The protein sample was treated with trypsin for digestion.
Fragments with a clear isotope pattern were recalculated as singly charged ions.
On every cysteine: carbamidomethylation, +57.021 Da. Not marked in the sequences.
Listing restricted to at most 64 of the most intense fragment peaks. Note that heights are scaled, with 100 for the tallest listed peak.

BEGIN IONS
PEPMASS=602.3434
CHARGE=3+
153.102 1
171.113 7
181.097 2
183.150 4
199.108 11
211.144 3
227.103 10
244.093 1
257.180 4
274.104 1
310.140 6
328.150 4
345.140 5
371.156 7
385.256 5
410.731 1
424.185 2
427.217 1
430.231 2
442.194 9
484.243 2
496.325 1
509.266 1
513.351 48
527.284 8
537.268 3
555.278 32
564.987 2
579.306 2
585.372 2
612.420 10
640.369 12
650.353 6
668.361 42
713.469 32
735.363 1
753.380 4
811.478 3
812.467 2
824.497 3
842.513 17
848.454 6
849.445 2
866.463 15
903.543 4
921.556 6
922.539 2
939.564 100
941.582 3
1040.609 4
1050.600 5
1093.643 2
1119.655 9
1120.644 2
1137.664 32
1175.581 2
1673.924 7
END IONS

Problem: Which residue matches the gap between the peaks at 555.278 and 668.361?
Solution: The observed gap, 113.083, agrees with the residue mass of leucine or isoleucine (L/I), 113.084.

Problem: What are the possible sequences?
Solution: LPTGDAIPTPETVPLRK - 99%

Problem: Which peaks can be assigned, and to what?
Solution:
m/z 171.11: int PT-28
m/z 181.10: int PT-18
m/z 183.15: a2
m/z 199.11: int PT
m/z 211.14: b2
m/z 227.10: int PE
m/z 244.09: int GDA
m/z 257.18: y4(2+)
m/z 274.10: int TGD
m/z 310.14: int TPE-18
m/z 328.15: int TPE
m/z 345.14: int TGDA
m/z 371.16: int PTGD
m/z 427.22: int PETV
m/z 442.19: int PTGDA
m/z 484.24: b5
m/z 496.33: y4-17
m/z 513.35: y4
m/z 527.28: a6
m/z 537.27: b6-18
m/z 555.28: b6
m/z 612.42: y5
m/z 640.37: a7
m/z 650.35: b7-18
m/z 668.36: b7
m/z 713.47: y6
m/z 824.50: y7-18
m/z 842.51: y7
m/z 848.45: b9-18
m/z 866.46: b9
m/z 921.56: y8-18
m/z 922.54: y8-17
m/z 939.56: y8
m/z 1040.61: y9
m/z 1119.66: y10-18
m/z 1120.64: y10-17
m/z 1137.66: y10
m/z 1673.92: y16-18

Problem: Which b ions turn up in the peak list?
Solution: b2, b5, b6, b7 and b9.